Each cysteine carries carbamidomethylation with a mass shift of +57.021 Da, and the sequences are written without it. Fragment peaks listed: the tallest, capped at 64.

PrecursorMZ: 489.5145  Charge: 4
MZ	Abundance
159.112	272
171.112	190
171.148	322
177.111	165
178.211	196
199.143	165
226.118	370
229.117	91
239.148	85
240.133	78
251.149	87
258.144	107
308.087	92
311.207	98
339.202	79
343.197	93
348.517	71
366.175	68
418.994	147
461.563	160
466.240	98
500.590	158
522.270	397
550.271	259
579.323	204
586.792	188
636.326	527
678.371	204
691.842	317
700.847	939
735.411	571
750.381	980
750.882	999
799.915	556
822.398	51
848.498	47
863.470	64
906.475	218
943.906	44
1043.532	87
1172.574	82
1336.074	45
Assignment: LGSVVVEVEHLDKGFNGR
Probability correct: 0.99
Lower-ranked matches: none close
PTMs: none; Theoretical neutral mass: 1954.0272 Da; Explained intensity: 73%; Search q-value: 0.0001; Source protein: Energy-dependent translational throttle protein EttA (ettA, I7FI28); Precursor neutral mass: 1954.029 Da; Order not fixed by the main ion series: L1-G2, L11-D12, G14-R18
Annotated peaks: [(550.271, "y5"), (678.371, "y6"), (906.475, "y8"), (1043.532, "y9"), (522.270, "y9^2+"), (348.517, "y9^3+"), (1172.574, "y10"), (586.792, "y10^2+"), (636.326, "y11^2+"), (700.847, "y12^2+"), (750.381, "y13^2+"), (500.590, "y13^3+"), (799.915, "y14^2+"), (171.112, "b2"), (258.144, "b3"), (691.842, "y12-H2O^2+"), (240.133, "b3-H2O"), (339.202, "b4-H2O"), (171.148, "VV-CO internal"), (199.143, "VV internal"), (229.117, "VE internal"), (251.149, "HL internal"), (343.197, "GSVV internal"), (366.175, "VEH internal"), (750.882, "y13^2+ 13C")]

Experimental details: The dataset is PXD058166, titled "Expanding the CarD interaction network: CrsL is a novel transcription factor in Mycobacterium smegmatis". The sample originates from Mycolicibacterium smegmatis. FLAG pull-downs were used to find interaction partners of the essential transcription factor CarD and of ApeB in Mycobacterium smegmatis. Eluates from CarD-FLAG, ApeB-FLAG and untagged wild-type strains were analysed at exponential and stationary growth phase, one run each. Recorded for this sample: material: cells; genotype: ApeB-FLAG; treatment: anhydrotetracycline induction; dose: 10 ng/mL anhydrotetracycline; time: stationary phase (24 h); medium: Middlebrook 7H9 with 0.2% glycerol and 0.05% Tween 80; extract: anti-FLAG immunoprecipitation eluate. The proteins underwent trypsin digestion. Run on Orbitrap Fusion Lumos, fragmented with HCD.